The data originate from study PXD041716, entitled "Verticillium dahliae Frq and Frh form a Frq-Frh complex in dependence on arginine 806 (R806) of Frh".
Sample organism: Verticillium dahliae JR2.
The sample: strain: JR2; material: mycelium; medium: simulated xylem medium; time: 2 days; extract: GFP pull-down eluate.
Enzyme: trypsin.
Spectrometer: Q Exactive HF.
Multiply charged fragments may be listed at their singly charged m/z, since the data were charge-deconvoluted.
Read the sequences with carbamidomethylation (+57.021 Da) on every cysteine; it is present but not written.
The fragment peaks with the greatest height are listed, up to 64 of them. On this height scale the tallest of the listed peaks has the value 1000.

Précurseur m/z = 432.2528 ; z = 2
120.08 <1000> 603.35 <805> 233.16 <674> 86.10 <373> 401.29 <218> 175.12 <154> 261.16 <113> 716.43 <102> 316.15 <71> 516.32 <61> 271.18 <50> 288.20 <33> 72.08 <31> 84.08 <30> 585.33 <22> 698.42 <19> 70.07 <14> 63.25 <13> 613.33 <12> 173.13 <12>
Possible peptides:
  FLSDIIR (confident)
Molecular formula: C40H66N10O11
Mass error: -0.2 ppm
Intensity explained: 97%
Neutral mass: 862.491 Da
Matched peaks:
120.08 <1000>(Imm-F) 603.35 <805>(y5) 233.16 <674>(a2) 86.10 <373>(Imm-L/I) 401.29 <218>(y3) 175.12 <154>(y1) 261.16 <113>(b2) 716.43 <102>(y6) 316.15 <71>(internal LSD) 516.32 <61>(y4) 271.18 <50>(y2-17) 288.20 <33>(y2) 72.08 <31>(?) 84.08 <30>(?) 585.33 <22>(y5-18) 698.42 <19>(y6-18) 70.07 <14>(?) 63.25 <13>(?) 613.33 <12>(?) 173.13 <12>(?)